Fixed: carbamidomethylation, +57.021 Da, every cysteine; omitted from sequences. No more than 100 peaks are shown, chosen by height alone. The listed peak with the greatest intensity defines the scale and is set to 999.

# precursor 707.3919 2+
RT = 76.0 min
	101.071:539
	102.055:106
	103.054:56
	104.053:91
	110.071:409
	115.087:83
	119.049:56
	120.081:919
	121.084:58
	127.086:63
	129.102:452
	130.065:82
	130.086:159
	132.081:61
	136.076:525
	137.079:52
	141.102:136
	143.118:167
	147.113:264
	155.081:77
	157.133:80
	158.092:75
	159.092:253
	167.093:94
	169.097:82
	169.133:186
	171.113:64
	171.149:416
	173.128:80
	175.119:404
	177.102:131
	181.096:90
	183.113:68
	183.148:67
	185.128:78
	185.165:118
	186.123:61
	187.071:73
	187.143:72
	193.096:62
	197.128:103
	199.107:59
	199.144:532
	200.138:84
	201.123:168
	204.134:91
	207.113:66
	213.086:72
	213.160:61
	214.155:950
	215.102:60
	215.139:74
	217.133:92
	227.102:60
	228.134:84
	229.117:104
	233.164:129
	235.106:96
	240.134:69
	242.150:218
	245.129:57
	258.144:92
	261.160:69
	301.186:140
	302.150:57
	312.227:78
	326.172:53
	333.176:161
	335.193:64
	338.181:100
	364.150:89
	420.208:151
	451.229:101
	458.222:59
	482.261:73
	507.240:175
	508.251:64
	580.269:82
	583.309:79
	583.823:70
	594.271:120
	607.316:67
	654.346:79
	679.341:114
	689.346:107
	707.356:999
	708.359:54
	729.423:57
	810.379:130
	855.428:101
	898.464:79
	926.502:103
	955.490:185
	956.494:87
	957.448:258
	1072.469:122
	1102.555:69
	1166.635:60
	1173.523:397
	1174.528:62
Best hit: VVLFGPFATFSTK
Certainty: very strong, 99%
PTMs: none
Chemical formula: C70H104N14O17
Monoisotopic mass: 1412.7704 Da
Precursor mass error: -0.8 ppm
Share of listed intensity explained: 25%
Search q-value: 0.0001
Protein: Malate:quinone oxidoreductase (mqo, Q8XE45)
Observed mass: 1412.769 Da
Residues whose order the peaks leave open: P6-F7
Fragment ions: 147.113 y1, 335.193 y3, 482.261 y4, 583.309 y5, 654.346 y6, 898.464 y8, 955.490 y9, 1102.555 y10, 199.144 b2, 312.227 b3, 1166.635 b11, 129.102 y1-H2O, 130.086 y1-NH3, 171.149 a2, 302.150 internal-FGP, 120.081 imm(F), 121.084 imm(F) isotope, 956.494 y9 isotope

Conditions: Sample from Escherichia coli. The protein sample was treated with trypsin for digestion. The instrument was Q Exactive, and the fragmentation method was HCD.